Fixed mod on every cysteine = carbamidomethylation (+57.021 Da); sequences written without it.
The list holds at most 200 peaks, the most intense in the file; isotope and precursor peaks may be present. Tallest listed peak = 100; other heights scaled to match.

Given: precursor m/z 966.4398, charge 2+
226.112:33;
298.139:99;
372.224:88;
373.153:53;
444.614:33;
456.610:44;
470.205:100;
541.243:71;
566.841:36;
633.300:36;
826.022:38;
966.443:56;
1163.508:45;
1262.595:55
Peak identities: 298.139 int(PAE) | 372.224 y4 | 373.153 b3 | 470.205 b4 | 541.243 b5 | 966.443 p++ | 1262.595 y11
Hits:
1) [-17.0265]-QFNPAEVEEKEEM[+15.9949]PGAK | strong, 90%
Molecular formula: C83H126N20O31S
Calculated mass: 1930.8619 Da
Explained intensity: 66%
Backbone bonds with an ion: 5 of 16
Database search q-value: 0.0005
Source protein: 4-hydroxy-tetrahydrodipicolinate reductase (dapB, B1XIL4)
Protein positions: 189-205
Measured neutral mass: 1930.865 Da
Residues the ladder does not order: Q1-N3, V7-M13, P14-K17

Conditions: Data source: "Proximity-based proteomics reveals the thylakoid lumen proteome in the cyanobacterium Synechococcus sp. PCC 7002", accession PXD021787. Species listed for the study: Synechococcus sp. and Picosynechococcus sp. PCC 7002. Proteins were subjected to digestion with trypsin. The instrument was Q Exactive HF-X. Processing: isotope clusters collapsed and converted to charge 1; other peaks left as measured.